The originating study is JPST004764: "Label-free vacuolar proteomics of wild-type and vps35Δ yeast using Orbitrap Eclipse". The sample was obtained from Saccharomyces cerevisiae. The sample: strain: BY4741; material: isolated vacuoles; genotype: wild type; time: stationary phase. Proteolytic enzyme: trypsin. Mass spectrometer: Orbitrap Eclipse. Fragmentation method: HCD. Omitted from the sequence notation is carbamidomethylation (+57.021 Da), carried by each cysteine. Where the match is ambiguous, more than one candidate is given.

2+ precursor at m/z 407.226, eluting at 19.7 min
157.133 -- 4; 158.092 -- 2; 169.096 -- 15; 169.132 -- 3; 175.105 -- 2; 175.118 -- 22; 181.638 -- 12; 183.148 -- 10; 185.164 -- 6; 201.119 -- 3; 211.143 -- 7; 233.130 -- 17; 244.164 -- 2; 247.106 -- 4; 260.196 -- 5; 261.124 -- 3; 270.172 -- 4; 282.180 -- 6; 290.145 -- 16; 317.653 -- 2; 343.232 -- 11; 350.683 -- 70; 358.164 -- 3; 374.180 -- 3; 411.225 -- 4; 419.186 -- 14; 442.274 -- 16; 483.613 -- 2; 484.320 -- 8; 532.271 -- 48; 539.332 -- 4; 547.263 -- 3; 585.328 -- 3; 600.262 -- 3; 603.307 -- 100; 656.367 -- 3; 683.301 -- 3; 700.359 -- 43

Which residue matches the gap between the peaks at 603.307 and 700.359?
Gap 97.052: proline (P), residue mass 97.053.

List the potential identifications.
LPALEDR
Estimated confidence: 99%
Runners-up: none in contention

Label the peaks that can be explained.
y1-NH3 (158.092), int(PA) (169.096), y1 (175.118), a2 (183.148), b2 (211.143), b3 (282.180), y2 (290.145), y6++ (350.683), int(PALE) (411.225), y3 (419.186), y4 (532.271), y5 (603.307), y6 (700.359)